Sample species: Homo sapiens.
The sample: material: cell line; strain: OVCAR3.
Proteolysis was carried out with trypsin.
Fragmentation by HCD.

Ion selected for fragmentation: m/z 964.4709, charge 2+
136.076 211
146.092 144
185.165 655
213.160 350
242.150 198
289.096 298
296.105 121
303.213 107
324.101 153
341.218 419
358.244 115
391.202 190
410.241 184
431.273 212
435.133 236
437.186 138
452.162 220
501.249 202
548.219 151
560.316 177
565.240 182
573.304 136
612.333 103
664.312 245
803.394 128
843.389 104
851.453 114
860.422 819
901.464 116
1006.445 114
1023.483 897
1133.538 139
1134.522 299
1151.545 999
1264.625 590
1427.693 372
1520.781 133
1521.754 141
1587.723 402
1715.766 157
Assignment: VIQC(cam)YIQYGNEEQRK, confident
Monoisotopic mass: 1926.9258 Da | Share of listed intensity explained: 82% | Bonds covered: 11 of 14 | Protein: Pumilio homolog 3 (PUM3, Q15397) | Protein positions: 182-196 | Protein's organism: Homo sapiens
Peak identities: 136.076 -> imm Y, 185.165 -> a2, 213.160 -> b2, 242.150 -> internal IQ, 289.096 -> internal QC(cam), 296.105 -> internal C(cam)Y-CO, 303.213 -> y2, 324.101 -> internal C(cam)Y, 341.218 -> b3, 431.273 -> y3, 437.186 -> internal C(cam)YI, 452.162 -> internal QC(cam)Y, 501.249 -> b4, 560.316 -> y4, 565.240 -> internal IQC(cam)Y, 664.312 -> b5, 803.394 -> y6, 843.389 -> y7-NH3, 860.422 -> y7, 1023.483 -> y8, 1133.538 -> y9-H2O, 1134.522 -> y9-NH3, 1151.545 -> y9, 1264.625 -> y10, 1427.693 -> y11, 1587.723 -> y12, 1715.766 -> y13